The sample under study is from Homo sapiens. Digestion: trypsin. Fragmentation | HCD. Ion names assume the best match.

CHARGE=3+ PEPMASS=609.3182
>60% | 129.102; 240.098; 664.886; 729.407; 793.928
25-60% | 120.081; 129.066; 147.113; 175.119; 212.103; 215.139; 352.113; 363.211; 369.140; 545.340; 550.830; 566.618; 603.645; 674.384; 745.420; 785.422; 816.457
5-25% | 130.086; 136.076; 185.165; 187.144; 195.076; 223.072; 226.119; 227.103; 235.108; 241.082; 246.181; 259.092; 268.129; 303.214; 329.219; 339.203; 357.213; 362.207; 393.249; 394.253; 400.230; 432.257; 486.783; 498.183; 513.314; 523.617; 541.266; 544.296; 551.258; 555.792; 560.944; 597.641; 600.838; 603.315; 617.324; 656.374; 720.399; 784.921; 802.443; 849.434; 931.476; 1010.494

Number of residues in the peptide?
Peptide length = 15 residues.

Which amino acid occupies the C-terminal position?
Lysine (K)

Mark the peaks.
129.102 y1-H2O | 130.086 y1-NH3 | 147.113 y1 | 212.103 a2 | 223.072 b2-NH3 | 240.098 b2 | 241.082 internal-EE-H2O | 259.092 internal-EE | 303.214 y2 | 352.113 b3-NH3 | 369.140 b3 | 400.230 internal-DRK | 432.257 y3 | 498.183 b4 | 513.314 internal-LDRK | 541.266 b9++ | 545.340 y4 | 550.830 y9++ | 603.315 prec-H2O+++ | 603.645 prec-NH3+++ | 656.374 y5-H2O | 664.886 y11++ | 674.384 y5 | 720.399 y12-H2O++ | 729.407 y12++ | 745.420 y6 | 784.921 y13-H2O++ | 785.422 y13-NH3++ | 793.928 y13++ | 816.457 y7 | 1010.494 b8

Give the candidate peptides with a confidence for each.
[-17.0265]-QQEELDRKAAELERK, high

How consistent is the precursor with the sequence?
The expected m/z is 609.3183, making the error -0.1 ppm.